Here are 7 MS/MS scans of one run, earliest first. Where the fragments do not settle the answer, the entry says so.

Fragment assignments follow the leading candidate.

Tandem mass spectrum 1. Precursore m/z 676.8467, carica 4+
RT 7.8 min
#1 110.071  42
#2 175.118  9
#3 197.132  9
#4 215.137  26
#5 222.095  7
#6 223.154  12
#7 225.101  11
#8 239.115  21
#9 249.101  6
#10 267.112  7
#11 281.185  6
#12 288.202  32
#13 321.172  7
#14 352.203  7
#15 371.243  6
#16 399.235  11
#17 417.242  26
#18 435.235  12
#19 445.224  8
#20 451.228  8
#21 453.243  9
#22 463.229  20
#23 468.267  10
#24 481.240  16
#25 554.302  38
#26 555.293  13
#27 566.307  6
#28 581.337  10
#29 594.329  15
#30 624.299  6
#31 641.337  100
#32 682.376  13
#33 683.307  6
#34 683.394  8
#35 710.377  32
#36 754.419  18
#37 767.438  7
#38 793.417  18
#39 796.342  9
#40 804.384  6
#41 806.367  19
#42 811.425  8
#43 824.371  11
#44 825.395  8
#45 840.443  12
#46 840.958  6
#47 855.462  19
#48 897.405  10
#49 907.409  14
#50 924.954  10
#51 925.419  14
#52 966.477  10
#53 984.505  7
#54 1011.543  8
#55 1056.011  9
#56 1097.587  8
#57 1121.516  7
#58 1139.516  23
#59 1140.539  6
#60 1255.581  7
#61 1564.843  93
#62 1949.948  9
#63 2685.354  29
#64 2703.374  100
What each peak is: 175.118 y1+; 288.202 y2+; 417.242 y3+; 554.302 y4+; 641.337 y5+; 321.172 y5++; 754.419 y6+; 855.462 y7+; 984.505 y8+; 1097.587 y9+; 1564.843 y13+; 840.443 y14++; 481.240 b4+; 594.329 b5+; 824.371 b7+; 925.419 b8+; 1139.516 b10+; 924.954 b16++; 1949.948 b17+; 399.235 y3-H2O+; 624.299 y5-NH3+; 463.229 b4-H2O+; 806.367 b7-H2O+; 907.409 b8-H2O+; 1121.516 b10-H2O+; 966.477 b17-H2O++; 215.137 a2+; 453.243 a4+; 239.115 internal-TH; 581.337 internal-PVRDL; 710.377 internal-PVRDLE; 110.071 imm(H)
Interpretation: EITHIDDTVDPVRDLETISHELR selected as M+1 [99%]

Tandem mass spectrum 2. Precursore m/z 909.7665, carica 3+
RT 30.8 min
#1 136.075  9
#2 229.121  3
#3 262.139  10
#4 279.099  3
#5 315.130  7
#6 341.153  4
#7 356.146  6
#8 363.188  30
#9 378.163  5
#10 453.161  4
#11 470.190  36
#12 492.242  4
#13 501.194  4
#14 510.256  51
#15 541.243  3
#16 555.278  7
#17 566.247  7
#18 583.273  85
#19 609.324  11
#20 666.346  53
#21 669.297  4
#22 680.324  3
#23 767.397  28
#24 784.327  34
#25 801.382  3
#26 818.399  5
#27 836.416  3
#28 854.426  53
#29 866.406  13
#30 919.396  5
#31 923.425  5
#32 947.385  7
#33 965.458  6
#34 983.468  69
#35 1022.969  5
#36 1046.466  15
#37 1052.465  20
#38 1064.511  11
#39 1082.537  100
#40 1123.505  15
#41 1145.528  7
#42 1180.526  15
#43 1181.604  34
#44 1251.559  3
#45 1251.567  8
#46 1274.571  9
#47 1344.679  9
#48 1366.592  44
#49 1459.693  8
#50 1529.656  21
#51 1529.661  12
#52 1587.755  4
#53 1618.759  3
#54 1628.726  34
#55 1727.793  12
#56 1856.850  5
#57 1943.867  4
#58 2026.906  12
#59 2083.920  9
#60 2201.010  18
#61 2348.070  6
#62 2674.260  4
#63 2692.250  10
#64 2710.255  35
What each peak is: 262.139 y2+; 363.188 y3+; 510.256 y4+; 609.324 y5+; 666.346 y6+; 767.397 y7+; 854.426 y8+; 983.468 y9+; 492.242 y9++; 1082.537 y10+; 1181.604 y11+; 1344.679 y12+; 801.382 y15++; 923.425 b8+; 1052.465 b9+; 1123.505 b10+; 1180.526 b11+; 1251.567 b12+; 836.416 y8-H2O+; 965.458 y9-H2O+; 136.075 imm(Y)
Interpretation: NPDEIPWAEAGAEYVVESTGVFTDK selected as M+3 [99%]

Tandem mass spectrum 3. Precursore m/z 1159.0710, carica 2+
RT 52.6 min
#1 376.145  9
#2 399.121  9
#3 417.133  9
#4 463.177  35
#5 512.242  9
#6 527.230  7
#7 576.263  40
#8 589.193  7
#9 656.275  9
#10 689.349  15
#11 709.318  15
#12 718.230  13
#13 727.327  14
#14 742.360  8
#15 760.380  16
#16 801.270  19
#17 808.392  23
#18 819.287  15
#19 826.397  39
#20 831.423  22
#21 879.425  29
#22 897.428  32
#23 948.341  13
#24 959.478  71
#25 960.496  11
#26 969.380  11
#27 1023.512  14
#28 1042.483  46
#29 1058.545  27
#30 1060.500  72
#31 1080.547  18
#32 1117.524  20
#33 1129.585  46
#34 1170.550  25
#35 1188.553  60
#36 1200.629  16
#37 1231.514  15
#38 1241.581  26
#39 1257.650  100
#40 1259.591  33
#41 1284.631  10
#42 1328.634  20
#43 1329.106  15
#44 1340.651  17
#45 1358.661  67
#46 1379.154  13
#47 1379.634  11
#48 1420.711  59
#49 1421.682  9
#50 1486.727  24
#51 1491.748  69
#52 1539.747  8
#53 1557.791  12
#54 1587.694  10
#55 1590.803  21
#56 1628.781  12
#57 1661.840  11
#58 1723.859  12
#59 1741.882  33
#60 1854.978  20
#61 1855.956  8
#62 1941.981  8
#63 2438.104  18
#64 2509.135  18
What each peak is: 376.145 y4+; 463.177 y5+; 576.263 y6+; 689.349 y7+; 760.380 y8+; 831.423 y9+; 959.478 y10+; 1058.545 y11+; 1129.585 y12+; 1200.629 y13+; 1257.650 y14+; 1420.711 y15+; 1491.748 y16+; 1590.803 y17+; 1661.840 y18+; 727.327 b7+; 826.397 b8+; 897.428 b9+; 1060.500 b10+; 1117.524 b11+; 1188.553 b12+; 1259.591 b13+; 1358.661 b14+; 1486.727 b15+; 1628.781 b17+; 1741.882 b18+; 1854.978 b19+; 1941.981 b20+; 742.360 y8-H2O+; 709.318 b7-H2O+; 808.392 b8-H2O+; 879.425 b9-H2O+; 1042.483 b10-H2O+; 1170.550 b12-H2O+; 1241.581 b13-H2O+; 1340.651 b14-H2O+; 1539.747 b16-H2O+; 1723.859 b18-H2O+
Interpretation: SINPDEAVAYGAAVQAAILSGEGN [99%]

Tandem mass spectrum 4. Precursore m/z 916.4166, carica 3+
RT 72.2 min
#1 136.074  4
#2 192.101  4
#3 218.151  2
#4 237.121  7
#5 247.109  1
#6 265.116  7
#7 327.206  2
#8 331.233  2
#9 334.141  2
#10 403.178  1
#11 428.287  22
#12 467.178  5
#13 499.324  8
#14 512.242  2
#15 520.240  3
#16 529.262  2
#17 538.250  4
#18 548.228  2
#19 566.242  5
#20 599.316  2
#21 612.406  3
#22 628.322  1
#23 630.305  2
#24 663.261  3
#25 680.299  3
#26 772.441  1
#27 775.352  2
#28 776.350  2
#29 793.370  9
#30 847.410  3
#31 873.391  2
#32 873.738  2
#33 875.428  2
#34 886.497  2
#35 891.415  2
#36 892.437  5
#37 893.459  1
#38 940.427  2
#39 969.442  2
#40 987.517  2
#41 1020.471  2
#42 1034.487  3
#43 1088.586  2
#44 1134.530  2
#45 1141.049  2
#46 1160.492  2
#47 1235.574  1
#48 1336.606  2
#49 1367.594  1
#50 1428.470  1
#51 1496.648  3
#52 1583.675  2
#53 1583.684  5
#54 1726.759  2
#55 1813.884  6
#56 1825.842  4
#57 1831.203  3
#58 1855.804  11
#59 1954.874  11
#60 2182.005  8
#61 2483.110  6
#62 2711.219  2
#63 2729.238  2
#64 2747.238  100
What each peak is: 218.151 y2+; 331.233 y3+; 428.287 y4+; 499.324 y5+; 612.406 y6+; 772.441 y7+; 886.497 y8+; 987.517 y9+; 1088.586 y10+; 1496.648 y11+; 1583.684 y12+; 1855.804 y15+; 1954.874 y16+; 1034.487 y17++; 2182.005 y18+; 1141.049 y19++; 2483.110 y21+; 265.116 b2+; 467.178 b4+; 566.242 b5+; 680.299 b6+; 793.370 b7+; 892.437 b8+; 969.442 y16-NH3++; 247.109 b2-H2O+; 334.141 b3-H2O+; 548.228 b5-H2O+; 663.261 b6-NH3+; 775.352 b7-H2O+; 776.350 b7-NH3+; 875.428 b8-NH3+; 237.121 a2+; 538.250 a5+; 2747.238 precursor+; 327.206 internal-VNI; 136.074 imm(Y)
Interpretation: YTSDVNIVSNASC(+305.07)TTNC(+57.02)LAPLAK [90%]

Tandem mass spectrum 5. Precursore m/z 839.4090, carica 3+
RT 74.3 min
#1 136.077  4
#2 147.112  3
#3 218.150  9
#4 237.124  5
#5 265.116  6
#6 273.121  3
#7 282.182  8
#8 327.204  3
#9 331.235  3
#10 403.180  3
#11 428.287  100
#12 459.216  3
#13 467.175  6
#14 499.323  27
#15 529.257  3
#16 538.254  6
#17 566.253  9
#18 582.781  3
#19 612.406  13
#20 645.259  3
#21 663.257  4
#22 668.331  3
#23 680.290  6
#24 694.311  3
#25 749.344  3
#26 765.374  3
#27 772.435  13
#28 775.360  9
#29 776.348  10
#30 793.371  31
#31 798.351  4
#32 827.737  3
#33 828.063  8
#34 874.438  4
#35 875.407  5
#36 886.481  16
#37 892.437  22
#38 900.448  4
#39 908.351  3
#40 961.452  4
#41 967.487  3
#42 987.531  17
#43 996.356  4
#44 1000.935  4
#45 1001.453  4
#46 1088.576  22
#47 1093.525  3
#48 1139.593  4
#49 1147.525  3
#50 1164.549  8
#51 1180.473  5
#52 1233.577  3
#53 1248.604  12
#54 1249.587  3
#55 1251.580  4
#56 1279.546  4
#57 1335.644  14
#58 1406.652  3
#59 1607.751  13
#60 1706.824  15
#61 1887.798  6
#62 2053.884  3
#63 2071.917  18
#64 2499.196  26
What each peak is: 147.112 y1+; 218.150 y2+; 331.235 y3+; 428.287 y4+; 499.323 y5+; 612.406 y6+; 772.435 y7+; 886.481 y8+; 987.531 y9+; 1088.576 y10+; 1248.604 y11+; 1335.644 y12+; 668.331 y12++; 1406.652 y13+; 1607.751 y15+; 1706.824 y16+; 265.116 b2+; 467.175 b4+; 237.124 a2+; 273.121 internal-SNA; 282.182 internal-LAP; 136.077 imm(Y)
Interpretation: YTSDIDIVSNASC(+57.02)TTNC(+57.02)LAPLAK selected as M+2 [90%]

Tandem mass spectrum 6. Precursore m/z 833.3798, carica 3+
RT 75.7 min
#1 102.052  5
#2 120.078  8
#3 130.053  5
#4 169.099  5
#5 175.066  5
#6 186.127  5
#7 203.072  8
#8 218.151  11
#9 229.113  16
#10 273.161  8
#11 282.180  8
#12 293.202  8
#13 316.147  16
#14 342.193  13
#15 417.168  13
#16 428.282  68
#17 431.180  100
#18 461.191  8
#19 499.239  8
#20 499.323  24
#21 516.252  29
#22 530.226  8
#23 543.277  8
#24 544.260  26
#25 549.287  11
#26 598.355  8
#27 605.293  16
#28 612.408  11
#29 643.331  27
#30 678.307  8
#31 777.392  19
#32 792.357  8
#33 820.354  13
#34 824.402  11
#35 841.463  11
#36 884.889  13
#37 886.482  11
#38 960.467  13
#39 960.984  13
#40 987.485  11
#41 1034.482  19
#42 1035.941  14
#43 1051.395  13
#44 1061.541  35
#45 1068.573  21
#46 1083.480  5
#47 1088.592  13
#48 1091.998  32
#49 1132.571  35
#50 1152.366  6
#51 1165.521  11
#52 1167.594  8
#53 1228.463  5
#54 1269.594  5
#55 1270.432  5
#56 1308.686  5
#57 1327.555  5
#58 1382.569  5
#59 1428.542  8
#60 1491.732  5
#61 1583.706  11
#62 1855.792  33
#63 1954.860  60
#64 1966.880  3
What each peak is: 218.151 y2+; 428.282 y4+; 499.323 y5+; 612.408 y6+; 886.482 y8+; 1088.592 y10+; 1583.706 y12+; 792.357 y12++; 884.889 y14++; 1855.792 y15+; 1954.860 y16+; 1034.482 y17++; 1091.998 y18++; 316.147 b3+; 431.180 b4+; 544.260 b5+; 643.331 b6+; 1083.480 y18-NH3++; 169.099 internal-AP; 282.180 internal-LAP
Interpretation: SDIDIVSNASC(+305.07)TTNC(+57.02)LAPLAK [70%] / SDLDIVSNASC(+305.07)TTNC(+57.02)LAPLAK [15%]
Mass alone cannot separate the I and L versions.

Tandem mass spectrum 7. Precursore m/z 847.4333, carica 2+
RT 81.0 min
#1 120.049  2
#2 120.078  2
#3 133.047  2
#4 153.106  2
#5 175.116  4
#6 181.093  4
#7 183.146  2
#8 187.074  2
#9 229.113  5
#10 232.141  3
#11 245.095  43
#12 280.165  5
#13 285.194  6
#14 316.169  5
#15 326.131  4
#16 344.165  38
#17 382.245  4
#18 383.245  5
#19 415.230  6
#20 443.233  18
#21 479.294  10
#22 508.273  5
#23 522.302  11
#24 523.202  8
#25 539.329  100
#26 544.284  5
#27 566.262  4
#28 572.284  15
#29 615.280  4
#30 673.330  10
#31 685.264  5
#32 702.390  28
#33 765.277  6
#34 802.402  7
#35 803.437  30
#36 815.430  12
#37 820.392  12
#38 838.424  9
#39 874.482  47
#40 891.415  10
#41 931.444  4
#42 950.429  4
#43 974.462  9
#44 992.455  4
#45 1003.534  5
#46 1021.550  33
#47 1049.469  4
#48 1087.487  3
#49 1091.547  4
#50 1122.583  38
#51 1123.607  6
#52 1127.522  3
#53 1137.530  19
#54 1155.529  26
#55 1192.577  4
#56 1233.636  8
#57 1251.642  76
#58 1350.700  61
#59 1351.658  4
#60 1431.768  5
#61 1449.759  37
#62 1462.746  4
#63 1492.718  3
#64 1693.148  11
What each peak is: 175.116 y1+; 232.141 y2+; 539.329 y5+; 702.390 y6+; 803.437 y7+; 874.482 y8+; 1021.550 y9+; 1122.583 y10+; 1251.642 y11+; 1350.700 y12+; 1449.759 y13+; 245.095 b2+; 344.165 b3+; 443.233 b4+; 572.284 b5+; 673.330 b6+; 820.392 b7+; 891.415 b8+; 1155.529 b10+; 1462.746 b13+; 522.302 y5-NH3+; 1003.534 y9-H2O+; 1233.636 y11-H2O+; 1431.768 y13-H2O+; 280.165 b3-CH4SO+; 508.273 b5-CH4SO+; 974.462 b9-H2O+; 1091.547 b10-CH4SO+; 1137.530 b10-H2O+; 316.169 a3+; 815.430 precursor-CH4SO++; 838.424 precursor-H2O++; 120.078 imm(F)
Interpretation: PM(+15.99)VVETFATYPPLGR [95%]

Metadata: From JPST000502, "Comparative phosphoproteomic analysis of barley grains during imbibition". Recorded for this sample: organism: Hordeum vulgare; strain: Golden Promise; material: embryo; extract: phosphopeptide enrichment (HAMMOC, titania). Digestion of the proteins employed trypsin. Recorded on TripleTOF 5600.